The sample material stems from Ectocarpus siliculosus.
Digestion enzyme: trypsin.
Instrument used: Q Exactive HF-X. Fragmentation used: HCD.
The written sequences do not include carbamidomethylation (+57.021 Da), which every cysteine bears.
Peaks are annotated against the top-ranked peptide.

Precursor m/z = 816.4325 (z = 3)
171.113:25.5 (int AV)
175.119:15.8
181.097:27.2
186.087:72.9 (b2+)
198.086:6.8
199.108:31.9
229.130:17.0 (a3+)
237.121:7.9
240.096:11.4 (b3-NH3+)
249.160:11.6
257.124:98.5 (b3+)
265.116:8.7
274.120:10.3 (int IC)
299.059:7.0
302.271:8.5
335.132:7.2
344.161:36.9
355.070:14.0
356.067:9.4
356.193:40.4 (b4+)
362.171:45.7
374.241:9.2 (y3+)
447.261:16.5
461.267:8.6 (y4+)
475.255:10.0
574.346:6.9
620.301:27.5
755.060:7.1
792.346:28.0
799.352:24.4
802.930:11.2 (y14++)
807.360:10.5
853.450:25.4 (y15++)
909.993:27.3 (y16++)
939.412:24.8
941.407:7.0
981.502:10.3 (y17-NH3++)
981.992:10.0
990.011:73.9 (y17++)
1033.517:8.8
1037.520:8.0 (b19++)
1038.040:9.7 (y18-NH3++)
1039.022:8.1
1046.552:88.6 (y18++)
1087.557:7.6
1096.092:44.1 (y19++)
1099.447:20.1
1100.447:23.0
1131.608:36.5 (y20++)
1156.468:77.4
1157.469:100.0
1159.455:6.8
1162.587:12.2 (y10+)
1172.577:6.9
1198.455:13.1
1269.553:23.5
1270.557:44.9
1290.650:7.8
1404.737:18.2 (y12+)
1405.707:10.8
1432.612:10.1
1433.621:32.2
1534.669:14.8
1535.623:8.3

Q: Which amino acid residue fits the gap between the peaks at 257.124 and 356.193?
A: Observed 99.069, residue mass 99.068, matched to valine (V).

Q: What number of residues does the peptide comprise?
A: The peptide has 22 residues.

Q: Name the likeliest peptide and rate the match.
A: NAAVICLTTVNKEDESKLSNLK
Confidence in the match: 0.99